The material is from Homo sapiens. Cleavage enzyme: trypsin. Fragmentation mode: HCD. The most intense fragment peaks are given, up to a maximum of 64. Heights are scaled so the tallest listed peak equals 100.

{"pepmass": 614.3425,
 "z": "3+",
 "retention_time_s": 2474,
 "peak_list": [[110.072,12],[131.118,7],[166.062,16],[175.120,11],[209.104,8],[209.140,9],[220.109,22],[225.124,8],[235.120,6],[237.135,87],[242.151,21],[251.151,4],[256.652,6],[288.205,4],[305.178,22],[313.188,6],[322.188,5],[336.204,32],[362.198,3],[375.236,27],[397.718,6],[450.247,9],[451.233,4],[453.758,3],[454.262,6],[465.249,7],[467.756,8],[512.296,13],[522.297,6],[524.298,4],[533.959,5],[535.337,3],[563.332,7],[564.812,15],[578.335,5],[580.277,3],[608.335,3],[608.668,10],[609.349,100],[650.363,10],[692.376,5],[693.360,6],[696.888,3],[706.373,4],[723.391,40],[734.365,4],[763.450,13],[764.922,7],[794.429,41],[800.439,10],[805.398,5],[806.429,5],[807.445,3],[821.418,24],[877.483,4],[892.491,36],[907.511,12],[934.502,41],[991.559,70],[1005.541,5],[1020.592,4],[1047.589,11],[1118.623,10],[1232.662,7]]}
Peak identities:
ion	m/z
y1	175.120
y2	288.205
y3	375.236
y4	512.296
y4++	256.652
y5	609.349
y5++	305.178
y6	723.391
y6++	362.198
y7	794.429
y7++	397.718
y8	907.511
y8++	454.262
y9	1020.592
y13++	764.922
y14++	800.439
y14+++	533.959
b2	242.151
b3	313.188
b4	450.247
b5	563.332
b6	692.376
b7	821.418
b8	934.502
b8++	467.756
b9	1047.589
b9++	524.298
b10	1118.623
b11	1232.662
b2-NH3	225.124
a5	535.337
precursor-H2O+++	608.335
precursor-NH3+++	608.668
int AH	209.104
int PH	235.120
int HL	251.151
int AHL	322.188
int AHLE	451.233
imm H	110.072
Rank 1: LQAHLEQ[+0.9840]LLANPHSLR
Confidence: secure
Other possibilities: none
Elemental formula: C81H133N25O24 | Share of listed intensity explained: 58% | Cleavages seen: 14 of 15 | Source protein: Ephrin type-A receptor 1 (EPHA1, P21709) | Residues: 876-891 | Organism: Homo sapiens | Neutral mass: 1840.006 Da | Order taken from the database: L1-Q2